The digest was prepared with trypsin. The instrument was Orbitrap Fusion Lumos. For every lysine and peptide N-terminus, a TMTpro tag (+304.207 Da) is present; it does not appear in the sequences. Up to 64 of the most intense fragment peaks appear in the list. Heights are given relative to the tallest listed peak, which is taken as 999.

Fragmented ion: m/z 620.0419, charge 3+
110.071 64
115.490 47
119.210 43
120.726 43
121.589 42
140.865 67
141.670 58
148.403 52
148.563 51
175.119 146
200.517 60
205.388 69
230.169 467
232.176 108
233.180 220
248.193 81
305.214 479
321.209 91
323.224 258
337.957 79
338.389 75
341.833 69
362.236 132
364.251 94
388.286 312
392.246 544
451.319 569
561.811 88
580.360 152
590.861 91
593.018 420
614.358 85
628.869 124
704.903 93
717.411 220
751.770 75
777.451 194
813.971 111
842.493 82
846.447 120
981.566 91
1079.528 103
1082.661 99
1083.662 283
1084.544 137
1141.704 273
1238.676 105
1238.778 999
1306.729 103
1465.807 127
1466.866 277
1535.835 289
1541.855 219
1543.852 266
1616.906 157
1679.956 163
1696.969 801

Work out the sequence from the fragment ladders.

Precursor m/z 620.0419, charge 3+, neutral mass 1857.104 Da.

y ions in order from the C-terminus, measured from water plus a proton (19.018):
y1 451.319: +432.301 = K(+304.21)
y2 580.360: +129.041 = E
y4 1141.704: +561.344 = maybe E + K(+304.21); order not shown
y? 1466.866: +325.162 = unidentified residues
Intact peptide (MH+) less the final y ion: 391.25 = S with the terminal +304.21

From the N-terminus, the b series, with one proton (1.007) as its origin:
b1 392.246: +391.239 = S with the terminal +304.21
b? 717.411: +325.165 = unidentified residues
b? 846.447: +129.036 = E
The whole peptide (MH+ - H2O) lies 993.65 above the last b ion, matching unidentified residues

The complement of y 580.360 lies 432.31 from b 846.447: K(+304.21)

These steps get as far as S[325.165]EKEK, leaving the gaps open.

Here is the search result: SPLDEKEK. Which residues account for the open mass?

325.165: PLD, 325.164 by calculation
Peptide mass: 1857.103 Da (calculated).

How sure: near certain
Assignments:
* 305.214 = tag ion
* 364.251 = a1
* 392.246 = b1
* 451.319 = y1
* 580.360 = y2
* 628.869 = y5^2+
* 717.411 = b4
* 846.447 = b5
* 1141.704 = y4
* 1466.866 = y7